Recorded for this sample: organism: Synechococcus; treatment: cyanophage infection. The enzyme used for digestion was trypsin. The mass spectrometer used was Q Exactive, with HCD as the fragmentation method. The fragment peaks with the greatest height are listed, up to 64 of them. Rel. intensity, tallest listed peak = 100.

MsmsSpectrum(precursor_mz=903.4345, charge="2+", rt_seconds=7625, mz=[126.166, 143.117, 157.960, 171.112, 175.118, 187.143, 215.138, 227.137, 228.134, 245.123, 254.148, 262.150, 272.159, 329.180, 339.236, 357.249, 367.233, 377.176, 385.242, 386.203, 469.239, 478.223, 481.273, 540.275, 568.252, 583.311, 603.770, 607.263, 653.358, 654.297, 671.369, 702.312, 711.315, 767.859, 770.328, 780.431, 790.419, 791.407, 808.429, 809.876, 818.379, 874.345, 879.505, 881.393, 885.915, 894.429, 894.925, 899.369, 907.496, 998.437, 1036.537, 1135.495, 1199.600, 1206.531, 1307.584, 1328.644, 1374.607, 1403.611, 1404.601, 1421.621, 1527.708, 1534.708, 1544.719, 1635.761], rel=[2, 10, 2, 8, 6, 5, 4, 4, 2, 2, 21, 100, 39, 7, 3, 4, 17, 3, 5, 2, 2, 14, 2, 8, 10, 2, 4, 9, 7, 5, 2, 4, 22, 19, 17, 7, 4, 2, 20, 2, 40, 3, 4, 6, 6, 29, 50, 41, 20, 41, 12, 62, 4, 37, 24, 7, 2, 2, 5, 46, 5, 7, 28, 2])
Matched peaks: 175.118: y1 +R, 262.150: y2 +S, 377.176: y3 +D, 478.223: y4 +T, 607.263: y5 +E, 770.328: y6 +Y, 899.369: y7 +E, 998.437: y8 +V, 1135.495: y9 +H, 568.252: y9 2+, 1206.531: y10 +A, 603.770: y10 2+, 1307.584: y11 +T, 654.297: y11 2+, 1421.621: y12 +N, 711.315: y12 2+, 1534.708: y13 +I, 767.859: y13 2+, 1635.761: y14 +T, 818.379: y14 2+, 171.112: b2 +GI, 272.159: b3 +T, 385.242: b4 +I, 671.369: b7 +NTA, 808.429: b8 +H, 907.496: b9 +V, 1036.537: b10 +E, 1199.600: b11 +Y, 1328.644: b12 +E, 1544.719: b14 +TD, 245.123: y2-NH3, 1403.611: y12-H2O, 1404.601: y12-NH3, 702.312: y12-H2O 2+, 254.148: b3-H2O, 367.233: b4-H2O, 481.273: b5-H2O, 583.311: b6-NH3, 653.358: b7-H2O, 790.419: b8-H2O, 791.407: b8-NH3, 143.117: a2, 357.249: a4, 780.431: a8, 879.505: a9, 894.429: parent-H2O 2+, 894.925: parent-NH3 2+, 187.143: int(IT-CO), 215.138: int(IT), 228.134: int(IN), 329.180: int(TIN)
Candidate: GITINTAHVEYETDSR (0.99)
PTMs: none; Chemical formula: C76H120N22O29; Monoisotopic mass: 1804.8592 Da; Precursor error: -2.6 ppm; Intensity explained: 95%; Bonds covered: 14 of 15; Neutral mass: 1804.854 Da; Residues whose order the peaks leave open: G1-I2